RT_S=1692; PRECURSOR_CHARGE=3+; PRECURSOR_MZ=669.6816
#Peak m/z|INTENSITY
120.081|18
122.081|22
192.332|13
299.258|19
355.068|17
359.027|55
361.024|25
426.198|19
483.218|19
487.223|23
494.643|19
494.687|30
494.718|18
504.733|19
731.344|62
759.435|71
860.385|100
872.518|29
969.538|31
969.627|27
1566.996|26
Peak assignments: 759.44 y7 | 872.52 y8 | 487.22 b4 | 731.34 b6 | 860.39 b7 | 120.08 F immonium
Shortlist:
#1 TRNDPFEFQIGQSQVIK (confidence 0.90)
Mods: none
Elemental formula: C89H139N25O28
Error: +0.4 ppm
Intensity explained: 46%
Backbone bonds with an ion: 5 of 16
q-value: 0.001
Taxon: Spironucleus salmonicida
Neutral mass: 2006.023 Da
Order taken from the database: T1-D4, P5-F6, F8-Q9, G11-K17

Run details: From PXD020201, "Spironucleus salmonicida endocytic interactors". Source species: Spironucleus salmonicida. Sample conditions: extract: native anti-HA co-immunoprecipitation eluate. Digestion of the proteins employed trypsin. The spectra were recorded on Orbitrap Fusion Lumos.